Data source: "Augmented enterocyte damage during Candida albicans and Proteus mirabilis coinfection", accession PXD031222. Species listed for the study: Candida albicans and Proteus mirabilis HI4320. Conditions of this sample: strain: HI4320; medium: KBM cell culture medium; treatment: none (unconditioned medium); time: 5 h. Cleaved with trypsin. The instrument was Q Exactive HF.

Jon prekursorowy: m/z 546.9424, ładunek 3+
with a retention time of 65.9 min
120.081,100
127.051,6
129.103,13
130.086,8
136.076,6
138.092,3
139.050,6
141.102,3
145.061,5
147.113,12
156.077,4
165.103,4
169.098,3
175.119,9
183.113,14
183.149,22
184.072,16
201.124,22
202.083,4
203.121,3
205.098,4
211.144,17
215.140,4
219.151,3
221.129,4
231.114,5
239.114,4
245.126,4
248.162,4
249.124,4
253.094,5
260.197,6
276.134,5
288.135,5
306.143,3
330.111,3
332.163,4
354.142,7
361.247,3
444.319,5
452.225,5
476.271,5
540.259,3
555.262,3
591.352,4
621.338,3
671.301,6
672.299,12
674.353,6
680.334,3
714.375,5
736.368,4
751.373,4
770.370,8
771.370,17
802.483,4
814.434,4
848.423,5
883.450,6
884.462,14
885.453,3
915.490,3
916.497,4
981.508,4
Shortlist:
- GSGAFGTFTVTHDITK	90%
Elemental formula: C73H111N19O24
Precursor error: +0.3 ppm
Explained intensity: 41%
Order taken from the database: G1-S2, A4-V10, T11-H12
Identified fragments:
147.11	y1
248.16	y2
361.25	y3
476.27	y4
714.38	y6
145.06	b2
202.08	b3
129.10	y1-H2O
130.09	y1-NH3
127.05	b2-H2O
184.07	b3-H2O
276.13	int(GAF)
288.14	int(FGT-H2O)
306.14	int(FGT)
354.14	int(THD)
120.08	immonium F